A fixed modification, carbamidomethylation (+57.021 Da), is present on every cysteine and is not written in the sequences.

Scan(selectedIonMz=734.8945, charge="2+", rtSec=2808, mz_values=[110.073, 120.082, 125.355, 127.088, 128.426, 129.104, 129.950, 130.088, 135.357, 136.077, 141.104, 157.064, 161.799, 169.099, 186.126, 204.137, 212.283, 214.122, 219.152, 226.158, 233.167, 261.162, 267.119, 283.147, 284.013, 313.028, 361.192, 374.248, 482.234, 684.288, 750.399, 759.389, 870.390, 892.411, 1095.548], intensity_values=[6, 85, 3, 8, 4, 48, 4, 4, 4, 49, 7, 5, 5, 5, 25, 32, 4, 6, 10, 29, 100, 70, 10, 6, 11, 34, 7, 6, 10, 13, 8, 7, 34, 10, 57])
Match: LFLPKSVSDYDGK
Probability: 90%
Modifications: none; Error: +9.2 ppm; Explained intensity: 77%; Cleavages seen: 6 of 12; Order taken from the database: L1-F2, P4-K5, S6-V7, S8-D9, Y10-D11, G12-K13
Peak identities: 120.08 is imm(F), 129.10 is y1-H2O, 130.09 is y1-NH3, 136.08 is imm(Y), 186.13 is y2-H2O, 204.14 is y2, 226.16 is int. PK, 233.17 is a2, 261.16 is b2, 374.25 is b3, 482.23 is y4, 684.29 is y6, 870.39 is y8, 1095.55 is y10

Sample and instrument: The specimen is from Homo sapiens. MS2 fragmentation method: HCD.